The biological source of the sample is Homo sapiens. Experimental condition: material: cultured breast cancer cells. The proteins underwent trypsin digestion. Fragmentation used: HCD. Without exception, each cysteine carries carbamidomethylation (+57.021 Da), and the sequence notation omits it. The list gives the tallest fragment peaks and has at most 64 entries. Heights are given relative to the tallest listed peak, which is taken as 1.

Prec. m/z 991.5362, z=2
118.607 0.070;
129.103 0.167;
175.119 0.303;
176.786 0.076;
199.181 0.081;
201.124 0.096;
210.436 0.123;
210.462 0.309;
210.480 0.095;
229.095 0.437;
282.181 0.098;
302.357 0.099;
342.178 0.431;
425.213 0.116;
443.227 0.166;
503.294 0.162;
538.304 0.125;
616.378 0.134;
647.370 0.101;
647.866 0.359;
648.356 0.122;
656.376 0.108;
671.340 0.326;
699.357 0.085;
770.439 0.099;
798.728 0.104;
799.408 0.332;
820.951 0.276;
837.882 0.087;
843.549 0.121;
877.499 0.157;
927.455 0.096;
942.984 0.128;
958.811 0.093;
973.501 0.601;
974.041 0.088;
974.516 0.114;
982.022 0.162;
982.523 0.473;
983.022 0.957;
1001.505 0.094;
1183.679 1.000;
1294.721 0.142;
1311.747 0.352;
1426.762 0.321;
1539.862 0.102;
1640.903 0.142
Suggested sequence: NNLTLDQPQDKVISGIAR
Chance of being right: 0.99
PTMs: none
Theoretical neutral mass: 1981.0593 Da
Error: -0.7 ppm
Backbone bonds with an ion: 10 of 17
Protein: TRAF family member-associated NF-kappa-B activator (TANK, Q92844)
Position in protein: 87-104
Order taken from the database: P8-D10, K11-V12, S14-A17
Peak annotations:
175.119: y1
201.124: internal IS
229.095: b2
342.178: b3
425.213: b4-H2O
443.227: b4
503.294: y5
538.304: b5-H2O
616.378: y6
647.370: y12-H2O²⁺
647.866: y12-NH3²⁺
656.376: y12²⁺
671.340: b6
770.439: y14²⁺
799.408: b7
820.951: y15²⁺
843.549: y8
877.499: y16²⁺
982.523: p-H2O²⁺
983.022: p-NH3²⁺
1183.679: y11
1294.721: y12-NH3
1311.747: y12
1426.762: y13
1539.862: y14
1640.903: y15